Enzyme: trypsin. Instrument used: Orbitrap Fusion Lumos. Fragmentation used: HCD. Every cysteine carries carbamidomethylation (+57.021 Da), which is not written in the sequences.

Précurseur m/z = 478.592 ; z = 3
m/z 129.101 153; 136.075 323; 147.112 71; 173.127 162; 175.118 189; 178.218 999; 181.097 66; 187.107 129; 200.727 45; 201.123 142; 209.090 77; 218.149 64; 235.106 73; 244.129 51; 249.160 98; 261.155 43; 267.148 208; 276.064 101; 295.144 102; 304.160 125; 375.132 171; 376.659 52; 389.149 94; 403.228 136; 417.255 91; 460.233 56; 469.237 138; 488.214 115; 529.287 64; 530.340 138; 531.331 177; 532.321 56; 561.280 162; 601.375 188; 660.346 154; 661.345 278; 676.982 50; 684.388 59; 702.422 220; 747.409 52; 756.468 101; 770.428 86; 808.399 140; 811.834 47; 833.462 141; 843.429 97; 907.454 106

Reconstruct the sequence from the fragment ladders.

The neutral mass is 1432.754 Da for the 3+ precursor at m/z 478.592.

y series read C-terminus first; origin at water plus a proton (19.018):
y1 175.118: +156.100 = R
y ion 417.255: +242.137 = a gap that may be E + L/I, or K + N (this step gives no order)
y ion 530.340: +113.085 = L/I
y ion 601.375: +71.035 = A
y ion 702.422: +101.047 = T
y ion 833.462: +131.040 = M
Step from the last y ion to MH+: 600.30 = residues left unassigned

Beginning at a proton (1.007), read the b ions from the N-terminus:
b ion 375.132: +374.125 = residues left unassigned
b ion 488.214: +113.082 = L/I

Across the two ladders, b 488.214 to the complement of y 833.462: 113.09 = L/I

From these steps alone: [374.125]LLMTAL[242.137]R. I and L are not distinguished.

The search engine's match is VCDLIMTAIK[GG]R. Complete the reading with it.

Gap 374.125 -> VC[Carbamidomethyl]D (374.126)
Gap 242.137 -> K[GG] (242.138)
The peptide's calculated mass is 1432.753 Da.

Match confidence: 0.99
Ion assignments:
175.118: y1
375.132: b3
417.255: y2
488.214: b4
530.340: y3
601.375: y4
702.422: y5
833.462: y6